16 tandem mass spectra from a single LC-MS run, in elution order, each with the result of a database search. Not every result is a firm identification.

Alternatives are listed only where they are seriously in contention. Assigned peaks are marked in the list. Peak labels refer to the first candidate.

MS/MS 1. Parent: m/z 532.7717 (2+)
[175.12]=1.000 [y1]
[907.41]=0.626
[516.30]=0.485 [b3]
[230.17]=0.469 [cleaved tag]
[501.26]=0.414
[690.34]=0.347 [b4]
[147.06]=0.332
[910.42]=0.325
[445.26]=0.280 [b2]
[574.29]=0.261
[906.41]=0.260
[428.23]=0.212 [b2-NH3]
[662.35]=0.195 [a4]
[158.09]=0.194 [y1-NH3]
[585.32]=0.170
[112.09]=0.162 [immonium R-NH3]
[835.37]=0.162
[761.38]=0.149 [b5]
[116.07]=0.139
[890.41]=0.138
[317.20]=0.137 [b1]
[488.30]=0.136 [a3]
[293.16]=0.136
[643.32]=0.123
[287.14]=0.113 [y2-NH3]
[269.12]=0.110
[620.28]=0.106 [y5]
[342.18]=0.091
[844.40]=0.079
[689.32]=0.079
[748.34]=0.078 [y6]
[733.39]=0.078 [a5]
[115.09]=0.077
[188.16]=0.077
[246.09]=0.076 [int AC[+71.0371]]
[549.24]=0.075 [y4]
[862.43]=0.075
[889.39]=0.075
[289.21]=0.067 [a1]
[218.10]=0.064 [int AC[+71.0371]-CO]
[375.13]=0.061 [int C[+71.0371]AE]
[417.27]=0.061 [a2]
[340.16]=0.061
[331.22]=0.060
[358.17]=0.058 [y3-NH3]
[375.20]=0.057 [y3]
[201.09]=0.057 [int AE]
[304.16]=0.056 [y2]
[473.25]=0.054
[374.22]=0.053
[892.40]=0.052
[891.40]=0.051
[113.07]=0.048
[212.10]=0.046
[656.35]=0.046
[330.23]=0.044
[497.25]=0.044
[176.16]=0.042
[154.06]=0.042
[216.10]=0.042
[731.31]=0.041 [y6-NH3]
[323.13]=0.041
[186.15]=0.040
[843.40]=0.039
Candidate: [+229.1629]-SQAC[+71.0371]AER
P(correct): 90%

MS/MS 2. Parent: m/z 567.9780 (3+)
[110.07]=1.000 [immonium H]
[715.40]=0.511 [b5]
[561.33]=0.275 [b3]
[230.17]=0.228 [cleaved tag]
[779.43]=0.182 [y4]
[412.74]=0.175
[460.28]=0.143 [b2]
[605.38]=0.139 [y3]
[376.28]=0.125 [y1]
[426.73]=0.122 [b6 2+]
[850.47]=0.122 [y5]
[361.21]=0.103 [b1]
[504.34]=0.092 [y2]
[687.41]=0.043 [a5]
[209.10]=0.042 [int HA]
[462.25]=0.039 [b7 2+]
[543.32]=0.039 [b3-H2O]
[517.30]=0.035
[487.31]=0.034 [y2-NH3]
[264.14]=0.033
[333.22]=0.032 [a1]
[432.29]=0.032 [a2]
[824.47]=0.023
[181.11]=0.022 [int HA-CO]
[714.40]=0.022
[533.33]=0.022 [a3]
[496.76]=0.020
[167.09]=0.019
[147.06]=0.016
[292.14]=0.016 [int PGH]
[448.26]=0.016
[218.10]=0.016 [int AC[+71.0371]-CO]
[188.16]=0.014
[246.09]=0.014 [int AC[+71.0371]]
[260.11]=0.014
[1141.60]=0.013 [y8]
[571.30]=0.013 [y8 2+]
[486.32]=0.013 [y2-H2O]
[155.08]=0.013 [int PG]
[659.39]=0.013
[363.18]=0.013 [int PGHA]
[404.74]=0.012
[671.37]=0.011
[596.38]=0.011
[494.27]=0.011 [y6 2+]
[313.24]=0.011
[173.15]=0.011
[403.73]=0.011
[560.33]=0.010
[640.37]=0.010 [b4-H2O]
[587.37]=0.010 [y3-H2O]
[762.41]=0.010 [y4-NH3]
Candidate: [+229.1629]-MVTPGHAC[+71.0371]TQK[+229.1629]
P(correct): 90%
Protein match: Fructose-bisphosphate aldolase A (ALDOA, P04075)

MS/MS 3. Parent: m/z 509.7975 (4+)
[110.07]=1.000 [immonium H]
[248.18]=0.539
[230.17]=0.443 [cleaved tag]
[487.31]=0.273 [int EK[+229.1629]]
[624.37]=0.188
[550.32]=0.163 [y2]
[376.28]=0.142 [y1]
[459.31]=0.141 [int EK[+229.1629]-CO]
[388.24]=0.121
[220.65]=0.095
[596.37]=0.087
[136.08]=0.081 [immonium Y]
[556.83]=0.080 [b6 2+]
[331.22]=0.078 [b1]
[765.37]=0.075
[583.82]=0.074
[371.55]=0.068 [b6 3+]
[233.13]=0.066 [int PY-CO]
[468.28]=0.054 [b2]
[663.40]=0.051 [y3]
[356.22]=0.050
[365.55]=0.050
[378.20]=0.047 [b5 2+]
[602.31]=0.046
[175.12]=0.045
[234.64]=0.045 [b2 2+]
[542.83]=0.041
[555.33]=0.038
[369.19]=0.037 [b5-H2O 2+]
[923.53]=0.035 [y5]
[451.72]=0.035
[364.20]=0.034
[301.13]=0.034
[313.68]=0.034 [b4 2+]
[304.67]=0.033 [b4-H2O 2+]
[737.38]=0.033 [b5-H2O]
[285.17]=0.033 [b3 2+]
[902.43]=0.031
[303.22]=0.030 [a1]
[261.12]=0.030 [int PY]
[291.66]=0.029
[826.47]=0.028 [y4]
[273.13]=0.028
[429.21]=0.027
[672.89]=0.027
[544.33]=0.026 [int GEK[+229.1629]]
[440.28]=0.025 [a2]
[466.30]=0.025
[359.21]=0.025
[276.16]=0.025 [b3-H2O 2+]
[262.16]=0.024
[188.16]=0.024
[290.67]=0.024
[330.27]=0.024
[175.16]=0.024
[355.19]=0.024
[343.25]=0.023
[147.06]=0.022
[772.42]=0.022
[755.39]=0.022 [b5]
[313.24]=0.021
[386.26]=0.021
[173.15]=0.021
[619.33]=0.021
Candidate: [+229.1629]-THTGEK[+229.1629]PYIC[+71.0371]K[+229.1629] via the M+1 peak
P(correct): 90%

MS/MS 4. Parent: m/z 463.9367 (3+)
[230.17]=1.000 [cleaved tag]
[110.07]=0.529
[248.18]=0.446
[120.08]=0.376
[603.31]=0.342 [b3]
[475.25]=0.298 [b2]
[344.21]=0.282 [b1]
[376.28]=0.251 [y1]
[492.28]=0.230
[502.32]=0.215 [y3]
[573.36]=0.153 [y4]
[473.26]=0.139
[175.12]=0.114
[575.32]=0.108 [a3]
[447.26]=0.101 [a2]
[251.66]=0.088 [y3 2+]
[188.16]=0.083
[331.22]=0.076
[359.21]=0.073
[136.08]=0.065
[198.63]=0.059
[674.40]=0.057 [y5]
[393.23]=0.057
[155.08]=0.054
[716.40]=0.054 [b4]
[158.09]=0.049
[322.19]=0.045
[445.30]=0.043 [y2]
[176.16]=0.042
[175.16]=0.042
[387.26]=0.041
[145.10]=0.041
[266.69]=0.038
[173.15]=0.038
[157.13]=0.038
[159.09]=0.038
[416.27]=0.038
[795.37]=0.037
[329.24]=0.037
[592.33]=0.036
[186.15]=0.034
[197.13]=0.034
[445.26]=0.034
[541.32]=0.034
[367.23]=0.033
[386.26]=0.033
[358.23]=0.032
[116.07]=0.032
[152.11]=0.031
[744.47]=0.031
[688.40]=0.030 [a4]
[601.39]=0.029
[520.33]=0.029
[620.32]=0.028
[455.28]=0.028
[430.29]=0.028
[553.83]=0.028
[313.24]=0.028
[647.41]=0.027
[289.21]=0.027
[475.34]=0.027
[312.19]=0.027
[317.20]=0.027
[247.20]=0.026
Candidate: [TMT6plex]-NMQLTAGS[Dehydrated]K[TMT6plex]
P(correct): 90%
Mass error: +2.2 ppm
Intensity explained: 46%
Backbone bonds with an ion: 8 of 8
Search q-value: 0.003
Protein match: Pre-mRNA-splicing factor SPF27 (BCAS2, O75934)
Order not shown by the fragments: none

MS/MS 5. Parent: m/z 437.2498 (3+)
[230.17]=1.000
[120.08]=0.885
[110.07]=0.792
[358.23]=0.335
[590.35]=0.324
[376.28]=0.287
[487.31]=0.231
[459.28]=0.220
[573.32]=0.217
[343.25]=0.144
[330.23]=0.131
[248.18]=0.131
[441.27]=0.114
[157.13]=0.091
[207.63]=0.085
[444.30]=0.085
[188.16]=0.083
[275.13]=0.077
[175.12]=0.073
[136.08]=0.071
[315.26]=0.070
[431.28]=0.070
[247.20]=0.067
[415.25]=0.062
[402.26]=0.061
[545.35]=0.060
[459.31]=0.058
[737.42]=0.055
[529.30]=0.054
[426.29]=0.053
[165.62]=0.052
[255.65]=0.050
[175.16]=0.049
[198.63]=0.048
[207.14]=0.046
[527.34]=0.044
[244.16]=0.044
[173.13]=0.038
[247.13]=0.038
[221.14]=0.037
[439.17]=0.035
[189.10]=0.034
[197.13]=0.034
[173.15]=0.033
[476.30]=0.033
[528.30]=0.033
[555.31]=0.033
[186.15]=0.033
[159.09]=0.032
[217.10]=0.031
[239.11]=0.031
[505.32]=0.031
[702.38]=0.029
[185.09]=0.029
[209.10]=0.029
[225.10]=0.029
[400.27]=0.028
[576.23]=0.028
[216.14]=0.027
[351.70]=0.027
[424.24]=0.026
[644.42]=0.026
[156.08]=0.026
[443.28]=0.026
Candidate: no confident match

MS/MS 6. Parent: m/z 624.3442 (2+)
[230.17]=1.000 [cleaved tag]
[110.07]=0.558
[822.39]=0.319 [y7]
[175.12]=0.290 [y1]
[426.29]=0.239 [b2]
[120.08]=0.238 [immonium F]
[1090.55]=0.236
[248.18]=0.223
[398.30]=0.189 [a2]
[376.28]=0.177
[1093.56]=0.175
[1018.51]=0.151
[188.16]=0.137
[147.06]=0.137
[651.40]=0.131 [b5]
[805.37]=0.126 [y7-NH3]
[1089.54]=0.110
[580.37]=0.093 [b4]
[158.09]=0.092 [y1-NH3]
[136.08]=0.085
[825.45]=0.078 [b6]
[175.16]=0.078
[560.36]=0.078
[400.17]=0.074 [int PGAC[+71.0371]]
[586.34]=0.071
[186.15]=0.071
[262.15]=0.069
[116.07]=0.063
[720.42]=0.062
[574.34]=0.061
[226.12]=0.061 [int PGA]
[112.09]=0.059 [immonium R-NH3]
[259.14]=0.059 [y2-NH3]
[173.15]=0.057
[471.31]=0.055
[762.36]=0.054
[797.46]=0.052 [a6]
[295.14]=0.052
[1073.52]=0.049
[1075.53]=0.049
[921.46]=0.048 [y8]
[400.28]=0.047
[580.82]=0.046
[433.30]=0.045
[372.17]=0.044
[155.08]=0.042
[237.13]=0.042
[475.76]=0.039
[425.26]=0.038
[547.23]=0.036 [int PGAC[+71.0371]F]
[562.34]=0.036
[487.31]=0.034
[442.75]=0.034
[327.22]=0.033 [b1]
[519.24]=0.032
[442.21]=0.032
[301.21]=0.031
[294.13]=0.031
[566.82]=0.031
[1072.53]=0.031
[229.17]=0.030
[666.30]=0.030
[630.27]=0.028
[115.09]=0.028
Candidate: [+229.1629]-PVPGAC[+71.0371]FTR
P(correct): 85%
Could also be: none of these, 15%
Protein match: Protein adenylyltransferase SelO, mitochondrial (SELENOO, Q9BVL4)

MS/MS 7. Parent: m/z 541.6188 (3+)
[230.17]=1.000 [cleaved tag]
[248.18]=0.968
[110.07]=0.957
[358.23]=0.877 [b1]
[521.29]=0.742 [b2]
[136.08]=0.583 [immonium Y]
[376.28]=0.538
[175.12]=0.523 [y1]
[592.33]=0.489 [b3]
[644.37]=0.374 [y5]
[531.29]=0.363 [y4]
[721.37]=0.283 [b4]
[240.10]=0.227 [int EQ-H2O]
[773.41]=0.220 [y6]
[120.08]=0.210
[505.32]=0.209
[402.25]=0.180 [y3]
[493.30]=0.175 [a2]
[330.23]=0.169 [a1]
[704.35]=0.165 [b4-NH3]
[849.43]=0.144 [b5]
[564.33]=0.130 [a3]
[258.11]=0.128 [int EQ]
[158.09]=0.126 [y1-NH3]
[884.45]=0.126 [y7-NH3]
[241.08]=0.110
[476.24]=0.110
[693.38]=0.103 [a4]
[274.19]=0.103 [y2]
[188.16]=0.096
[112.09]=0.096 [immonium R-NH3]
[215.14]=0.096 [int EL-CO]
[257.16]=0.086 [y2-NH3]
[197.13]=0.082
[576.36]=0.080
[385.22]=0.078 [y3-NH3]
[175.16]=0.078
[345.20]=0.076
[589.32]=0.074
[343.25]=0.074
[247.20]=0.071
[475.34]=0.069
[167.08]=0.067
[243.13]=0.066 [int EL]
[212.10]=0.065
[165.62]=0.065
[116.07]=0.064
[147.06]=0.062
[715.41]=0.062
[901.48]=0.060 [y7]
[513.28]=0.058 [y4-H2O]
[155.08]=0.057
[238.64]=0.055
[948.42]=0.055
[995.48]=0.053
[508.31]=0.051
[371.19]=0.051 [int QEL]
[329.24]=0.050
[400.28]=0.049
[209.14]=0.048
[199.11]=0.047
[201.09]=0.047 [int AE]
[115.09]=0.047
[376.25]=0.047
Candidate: [TMT6plex]-QYAEQELEQVR via the M+1 peak
P(correct): 99%
Intensity explained: 62%
Backbone bonds with an ion: 10 of 10
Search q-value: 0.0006
Protein match: Stromal interaction molecule 2 (STIM2, Q9P246)
Order not shown by the fragments: none

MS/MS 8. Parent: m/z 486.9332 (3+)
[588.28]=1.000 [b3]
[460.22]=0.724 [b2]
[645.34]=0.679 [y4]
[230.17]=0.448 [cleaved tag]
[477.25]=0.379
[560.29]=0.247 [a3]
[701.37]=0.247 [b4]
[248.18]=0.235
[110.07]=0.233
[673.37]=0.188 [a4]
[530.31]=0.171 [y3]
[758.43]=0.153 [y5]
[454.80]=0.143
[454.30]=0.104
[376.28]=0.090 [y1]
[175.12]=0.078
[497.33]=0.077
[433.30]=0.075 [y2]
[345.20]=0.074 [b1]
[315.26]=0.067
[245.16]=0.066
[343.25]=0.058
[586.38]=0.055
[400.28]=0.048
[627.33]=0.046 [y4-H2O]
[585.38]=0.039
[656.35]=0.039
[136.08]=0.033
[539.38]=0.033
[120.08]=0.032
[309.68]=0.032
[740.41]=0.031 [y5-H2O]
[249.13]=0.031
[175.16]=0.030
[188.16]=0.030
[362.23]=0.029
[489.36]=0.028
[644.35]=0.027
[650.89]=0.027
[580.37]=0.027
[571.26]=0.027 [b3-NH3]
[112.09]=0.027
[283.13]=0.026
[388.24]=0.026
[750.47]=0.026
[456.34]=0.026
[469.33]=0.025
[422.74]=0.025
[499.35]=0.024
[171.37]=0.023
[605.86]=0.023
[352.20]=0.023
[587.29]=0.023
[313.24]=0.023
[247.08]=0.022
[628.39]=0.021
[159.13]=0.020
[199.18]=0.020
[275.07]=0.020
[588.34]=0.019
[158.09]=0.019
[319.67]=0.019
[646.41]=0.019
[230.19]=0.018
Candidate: [TMT6plex]-DDQLLDD[Dehydrated]GK[TMT6plex]
P(correct): 85%
Could also be: none of these, 15%
Mass error: +0.7 ppm
Intensity explained: 63%
Backbone bonds with an ion: 8 of 8
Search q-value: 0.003
Protein match: Elongin-B (ELOB, Q15370)
Order not shown by the fragments: none

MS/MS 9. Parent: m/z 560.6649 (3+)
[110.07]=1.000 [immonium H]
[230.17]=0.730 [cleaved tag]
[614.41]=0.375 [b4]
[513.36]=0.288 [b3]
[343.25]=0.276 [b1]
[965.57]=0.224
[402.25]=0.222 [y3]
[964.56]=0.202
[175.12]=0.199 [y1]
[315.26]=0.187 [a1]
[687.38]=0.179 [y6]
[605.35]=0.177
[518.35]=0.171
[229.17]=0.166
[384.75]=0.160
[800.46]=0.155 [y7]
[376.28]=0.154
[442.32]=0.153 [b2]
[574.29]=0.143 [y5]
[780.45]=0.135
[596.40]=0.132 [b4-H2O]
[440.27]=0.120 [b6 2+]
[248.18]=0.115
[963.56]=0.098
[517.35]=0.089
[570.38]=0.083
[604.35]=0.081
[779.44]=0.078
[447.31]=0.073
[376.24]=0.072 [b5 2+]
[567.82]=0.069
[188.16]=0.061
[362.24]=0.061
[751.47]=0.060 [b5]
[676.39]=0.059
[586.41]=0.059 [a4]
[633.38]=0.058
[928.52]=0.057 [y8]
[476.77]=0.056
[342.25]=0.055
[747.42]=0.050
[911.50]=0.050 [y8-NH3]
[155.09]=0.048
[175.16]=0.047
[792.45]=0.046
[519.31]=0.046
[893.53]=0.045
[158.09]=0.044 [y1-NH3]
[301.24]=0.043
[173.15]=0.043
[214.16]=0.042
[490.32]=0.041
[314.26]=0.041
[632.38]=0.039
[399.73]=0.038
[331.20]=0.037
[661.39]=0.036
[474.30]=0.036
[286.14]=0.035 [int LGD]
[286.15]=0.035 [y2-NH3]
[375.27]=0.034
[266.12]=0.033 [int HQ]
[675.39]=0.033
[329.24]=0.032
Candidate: [TMT6plex]-IVATHQLLGDVQR via the M+1 peak
P(correct): 99%
Intensity explained: 59%
Backbone bonds with an ion: 10 of 12
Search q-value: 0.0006
Protein match: PHD finger protein 20 (PHF20, Q9BVI0)
Order not shown by the fragments: G9-D10, V11-Q12

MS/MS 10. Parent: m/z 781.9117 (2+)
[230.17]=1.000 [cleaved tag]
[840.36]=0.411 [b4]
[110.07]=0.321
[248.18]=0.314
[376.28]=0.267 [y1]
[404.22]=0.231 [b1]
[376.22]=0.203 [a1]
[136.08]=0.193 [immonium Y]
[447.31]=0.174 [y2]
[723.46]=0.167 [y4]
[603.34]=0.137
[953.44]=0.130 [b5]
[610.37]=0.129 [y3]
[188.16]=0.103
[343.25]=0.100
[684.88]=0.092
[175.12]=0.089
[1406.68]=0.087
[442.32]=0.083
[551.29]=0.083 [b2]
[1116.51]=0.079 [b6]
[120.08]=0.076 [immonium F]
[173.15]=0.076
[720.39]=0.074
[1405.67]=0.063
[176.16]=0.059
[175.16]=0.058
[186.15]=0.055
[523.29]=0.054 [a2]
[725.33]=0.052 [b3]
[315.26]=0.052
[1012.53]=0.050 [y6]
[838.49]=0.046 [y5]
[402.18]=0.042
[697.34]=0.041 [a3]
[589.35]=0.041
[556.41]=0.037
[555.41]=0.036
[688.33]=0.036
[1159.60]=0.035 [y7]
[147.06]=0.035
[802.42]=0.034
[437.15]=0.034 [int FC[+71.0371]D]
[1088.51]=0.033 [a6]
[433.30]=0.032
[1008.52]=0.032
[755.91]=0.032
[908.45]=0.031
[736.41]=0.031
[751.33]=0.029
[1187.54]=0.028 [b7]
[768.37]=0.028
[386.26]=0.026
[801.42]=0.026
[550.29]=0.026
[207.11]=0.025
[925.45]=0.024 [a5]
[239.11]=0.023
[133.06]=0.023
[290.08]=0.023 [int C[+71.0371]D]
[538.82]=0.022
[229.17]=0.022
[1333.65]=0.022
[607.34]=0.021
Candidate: [+229.1629]-C[+71.0371]FC[+71.0371]DLYAK[+229.1629]
P(correct): 90%
Protein match: Four and a half LIM domains protein 2 (FHL2, Q14192)

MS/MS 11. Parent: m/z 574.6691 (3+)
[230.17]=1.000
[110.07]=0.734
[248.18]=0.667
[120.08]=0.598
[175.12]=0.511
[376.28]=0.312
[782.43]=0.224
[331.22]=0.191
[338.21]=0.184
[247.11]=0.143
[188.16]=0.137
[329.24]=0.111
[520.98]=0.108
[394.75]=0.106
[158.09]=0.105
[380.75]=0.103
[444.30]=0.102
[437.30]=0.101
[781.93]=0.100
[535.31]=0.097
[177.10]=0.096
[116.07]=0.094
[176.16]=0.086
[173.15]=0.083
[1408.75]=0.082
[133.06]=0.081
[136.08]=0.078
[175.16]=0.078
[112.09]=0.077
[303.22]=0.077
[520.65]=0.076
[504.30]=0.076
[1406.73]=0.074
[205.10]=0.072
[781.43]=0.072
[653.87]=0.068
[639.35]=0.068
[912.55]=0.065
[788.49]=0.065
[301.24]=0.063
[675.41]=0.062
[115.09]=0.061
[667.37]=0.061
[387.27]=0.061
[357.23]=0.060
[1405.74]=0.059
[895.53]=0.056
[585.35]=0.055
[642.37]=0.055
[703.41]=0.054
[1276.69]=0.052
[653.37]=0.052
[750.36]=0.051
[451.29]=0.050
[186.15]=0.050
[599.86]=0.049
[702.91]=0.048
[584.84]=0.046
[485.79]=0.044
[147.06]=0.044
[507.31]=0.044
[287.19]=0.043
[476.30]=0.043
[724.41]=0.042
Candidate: no reliable match

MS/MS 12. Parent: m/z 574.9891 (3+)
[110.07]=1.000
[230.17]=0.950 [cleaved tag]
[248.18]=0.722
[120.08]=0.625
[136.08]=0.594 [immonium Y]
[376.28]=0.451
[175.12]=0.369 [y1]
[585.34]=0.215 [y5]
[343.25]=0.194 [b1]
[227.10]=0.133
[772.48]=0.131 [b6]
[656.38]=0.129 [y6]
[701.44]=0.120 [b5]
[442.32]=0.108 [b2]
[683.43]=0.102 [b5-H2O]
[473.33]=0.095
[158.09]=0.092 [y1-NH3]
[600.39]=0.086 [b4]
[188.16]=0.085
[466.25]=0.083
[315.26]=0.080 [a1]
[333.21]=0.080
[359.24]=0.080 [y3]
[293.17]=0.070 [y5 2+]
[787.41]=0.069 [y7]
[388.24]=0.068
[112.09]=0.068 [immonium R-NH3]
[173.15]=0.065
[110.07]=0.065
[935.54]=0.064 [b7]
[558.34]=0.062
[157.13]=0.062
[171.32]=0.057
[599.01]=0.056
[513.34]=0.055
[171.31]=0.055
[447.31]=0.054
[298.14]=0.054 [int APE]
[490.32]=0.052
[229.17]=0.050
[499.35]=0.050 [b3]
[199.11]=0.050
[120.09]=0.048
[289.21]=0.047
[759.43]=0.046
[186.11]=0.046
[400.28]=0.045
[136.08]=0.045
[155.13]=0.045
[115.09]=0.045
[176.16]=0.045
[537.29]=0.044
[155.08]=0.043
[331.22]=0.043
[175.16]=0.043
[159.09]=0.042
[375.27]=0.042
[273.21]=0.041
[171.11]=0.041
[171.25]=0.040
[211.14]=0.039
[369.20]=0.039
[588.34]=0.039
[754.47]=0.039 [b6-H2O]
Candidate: [TMT6plex]-IVGTTAYMAPEALR via the M+1 peak
P(correct): 99%
Intensity explained: 43%
Backbone bonds with an ion: 11 of 13
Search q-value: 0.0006
Protein match: Interleukin-1 receptor-associated kinase 4 (IRAK4, Q9NWZ3)
Order not shown by the fragments: P10-E11, A12-L13

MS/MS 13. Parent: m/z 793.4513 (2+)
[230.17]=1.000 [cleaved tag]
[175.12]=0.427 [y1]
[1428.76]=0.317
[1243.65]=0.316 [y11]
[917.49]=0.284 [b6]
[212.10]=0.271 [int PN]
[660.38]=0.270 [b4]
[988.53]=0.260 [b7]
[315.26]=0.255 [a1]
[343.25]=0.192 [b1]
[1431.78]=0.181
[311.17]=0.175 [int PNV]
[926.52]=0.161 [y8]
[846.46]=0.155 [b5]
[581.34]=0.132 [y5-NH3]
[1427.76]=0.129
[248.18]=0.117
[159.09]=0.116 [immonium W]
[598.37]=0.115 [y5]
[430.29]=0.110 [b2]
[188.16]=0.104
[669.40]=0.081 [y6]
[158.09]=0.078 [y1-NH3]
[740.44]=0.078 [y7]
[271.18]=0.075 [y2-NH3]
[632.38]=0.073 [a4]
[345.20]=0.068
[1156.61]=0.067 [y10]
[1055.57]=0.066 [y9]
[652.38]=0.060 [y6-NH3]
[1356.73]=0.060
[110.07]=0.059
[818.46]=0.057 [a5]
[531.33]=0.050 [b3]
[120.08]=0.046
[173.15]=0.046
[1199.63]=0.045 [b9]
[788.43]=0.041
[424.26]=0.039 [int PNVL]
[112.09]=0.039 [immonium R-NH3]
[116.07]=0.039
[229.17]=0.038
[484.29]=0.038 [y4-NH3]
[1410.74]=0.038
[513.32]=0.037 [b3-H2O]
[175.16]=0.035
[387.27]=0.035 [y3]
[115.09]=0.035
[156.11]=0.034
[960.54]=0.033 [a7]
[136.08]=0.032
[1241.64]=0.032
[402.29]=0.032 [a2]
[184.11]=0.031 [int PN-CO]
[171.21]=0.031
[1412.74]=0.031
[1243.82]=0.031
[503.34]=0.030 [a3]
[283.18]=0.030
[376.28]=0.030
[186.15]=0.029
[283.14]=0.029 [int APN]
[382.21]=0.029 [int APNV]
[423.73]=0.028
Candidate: [TMT6plex]-ISTEWAAPNVLR
P(correct): 99%
Mass error: +3.4 ppm
Intensity explained: 76%
Backbone bonds with an ion: 9 of 11
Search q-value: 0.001
Protein match: Methanethiol oxidase (SELENBP1, Q13228)
Order not shown by the fragments: P8-N9, V10-L11

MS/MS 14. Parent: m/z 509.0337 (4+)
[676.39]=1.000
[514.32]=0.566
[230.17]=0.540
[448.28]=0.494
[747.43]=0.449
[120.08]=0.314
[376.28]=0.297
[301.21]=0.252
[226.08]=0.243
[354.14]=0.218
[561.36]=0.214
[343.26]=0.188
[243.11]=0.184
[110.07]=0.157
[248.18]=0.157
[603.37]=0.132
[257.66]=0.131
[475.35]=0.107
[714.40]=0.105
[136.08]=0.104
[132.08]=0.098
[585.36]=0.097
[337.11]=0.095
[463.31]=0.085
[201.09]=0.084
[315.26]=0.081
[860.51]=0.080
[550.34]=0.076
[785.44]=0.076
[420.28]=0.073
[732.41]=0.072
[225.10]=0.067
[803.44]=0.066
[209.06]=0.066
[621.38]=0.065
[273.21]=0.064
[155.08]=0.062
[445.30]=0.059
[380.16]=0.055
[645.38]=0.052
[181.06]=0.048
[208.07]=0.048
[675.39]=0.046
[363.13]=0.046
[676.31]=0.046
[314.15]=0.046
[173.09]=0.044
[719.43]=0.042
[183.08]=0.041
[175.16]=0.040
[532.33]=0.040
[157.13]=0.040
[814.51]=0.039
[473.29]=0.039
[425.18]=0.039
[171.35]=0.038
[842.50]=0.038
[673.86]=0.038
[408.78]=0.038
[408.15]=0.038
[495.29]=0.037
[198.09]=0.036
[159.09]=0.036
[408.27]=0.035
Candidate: none found

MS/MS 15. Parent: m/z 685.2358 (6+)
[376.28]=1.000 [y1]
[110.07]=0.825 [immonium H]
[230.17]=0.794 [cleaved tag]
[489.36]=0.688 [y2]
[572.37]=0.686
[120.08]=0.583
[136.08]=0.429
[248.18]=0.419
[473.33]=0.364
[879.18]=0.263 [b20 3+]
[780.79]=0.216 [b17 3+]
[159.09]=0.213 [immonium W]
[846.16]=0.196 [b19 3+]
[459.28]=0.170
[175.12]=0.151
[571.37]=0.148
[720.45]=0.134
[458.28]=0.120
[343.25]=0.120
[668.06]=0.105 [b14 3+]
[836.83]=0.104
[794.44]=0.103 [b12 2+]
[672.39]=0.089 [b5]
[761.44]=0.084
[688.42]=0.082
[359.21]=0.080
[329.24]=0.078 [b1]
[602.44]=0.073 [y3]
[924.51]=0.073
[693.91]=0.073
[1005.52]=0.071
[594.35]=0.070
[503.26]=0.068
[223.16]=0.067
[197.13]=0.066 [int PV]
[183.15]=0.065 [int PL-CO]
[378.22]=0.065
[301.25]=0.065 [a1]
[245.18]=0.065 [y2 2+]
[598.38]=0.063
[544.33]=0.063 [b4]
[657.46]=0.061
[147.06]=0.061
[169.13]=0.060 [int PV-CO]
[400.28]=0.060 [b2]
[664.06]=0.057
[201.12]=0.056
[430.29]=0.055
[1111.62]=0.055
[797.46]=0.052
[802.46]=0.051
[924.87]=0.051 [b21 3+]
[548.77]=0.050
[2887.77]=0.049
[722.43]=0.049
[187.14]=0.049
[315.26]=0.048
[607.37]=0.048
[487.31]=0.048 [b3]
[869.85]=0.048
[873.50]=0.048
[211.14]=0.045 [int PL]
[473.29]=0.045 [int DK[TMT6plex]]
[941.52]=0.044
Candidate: [TMT6plex]-VASGQTAGVDK[TMT6plex]DGK[TMT6plex]PLQPVVHIWDSETLLK[TMT6plex] via the M+1 peak
P(correct): 90%
Intensity explained: 51%
Backbone bonds with an ion: 14 of 29
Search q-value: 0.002
Protein match: Echinoderm microtubule-associated protein-like 3 (EML3, Q32P44)
Order not shown by the fragments: T6-D12, G13-K14, P15-Q17, P18-V19, I22-T27

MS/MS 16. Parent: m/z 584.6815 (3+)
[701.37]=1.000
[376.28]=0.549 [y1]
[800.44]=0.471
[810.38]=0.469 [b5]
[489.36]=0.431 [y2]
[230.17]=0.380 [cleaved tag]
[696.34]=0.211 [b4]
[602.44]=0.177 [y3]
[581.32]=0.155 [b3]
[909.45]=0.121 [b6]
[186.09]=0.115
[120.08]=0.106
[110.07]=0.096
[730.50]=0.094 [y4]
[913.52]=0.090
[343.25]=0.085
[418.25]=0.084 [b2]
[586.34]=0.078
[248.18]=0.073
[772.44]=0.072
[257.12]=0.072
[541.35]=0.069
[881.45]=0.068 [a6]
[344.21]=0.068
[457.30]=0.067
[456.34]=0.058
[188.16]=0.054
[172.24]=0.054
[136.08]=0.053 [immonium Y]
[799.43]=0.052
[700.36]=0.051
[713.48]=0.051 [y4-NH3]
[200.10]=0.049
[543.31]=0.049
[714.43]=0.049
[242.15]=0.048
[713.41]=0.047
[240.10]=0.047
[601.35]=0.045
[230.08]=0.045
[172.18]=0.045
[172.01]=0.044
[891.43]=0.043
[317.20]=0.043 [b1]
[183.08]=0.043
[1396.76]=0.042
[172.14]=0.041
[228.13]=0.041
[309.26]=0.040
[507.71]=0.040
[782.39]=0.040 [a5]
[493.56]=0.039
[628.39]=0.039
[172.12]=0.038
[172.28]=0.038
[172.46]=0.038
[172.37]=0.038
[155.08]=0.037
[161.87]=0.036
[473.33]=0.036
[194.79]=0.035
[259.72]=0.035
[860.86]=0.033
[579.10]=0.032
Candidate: [TMT6plex]-STYN[Deamidated]NVLQLIK[TMT6plex]
P(correct): 98%
Mass error: -0.5 ppm
Intensity explained: 42%
Backbone bonds with an ion: 10 of 10
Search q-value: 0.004
Protein match: Intermembrane lipid transfer protein VPS13A (VPS13A, Q96RL7)
Order not shown by the fragments: none

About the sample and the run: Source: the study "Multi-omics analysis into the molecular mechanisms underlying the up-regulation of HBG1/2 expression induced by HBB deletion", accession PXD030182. This sample is of Homo sapiens origin. The study asks how homozygous knockout of HBB in the human erythroid progenitor cell line HUDEP2 leads to up-regulation of HBG1/2 (fetal globin). Wild-type and HBB-knockout cells (three biological replicates each) were compared by ATAC-seq, RNA-seq, TMT-labelled proteomics and TiO2-enriched phosphoproteomics. Sample conditions: strain: HUDEP2; material: cells; mixed conditions: wild type and HBB knockout. Digested with trypsin. Acquisition: HCD on LTQ Orbitrap.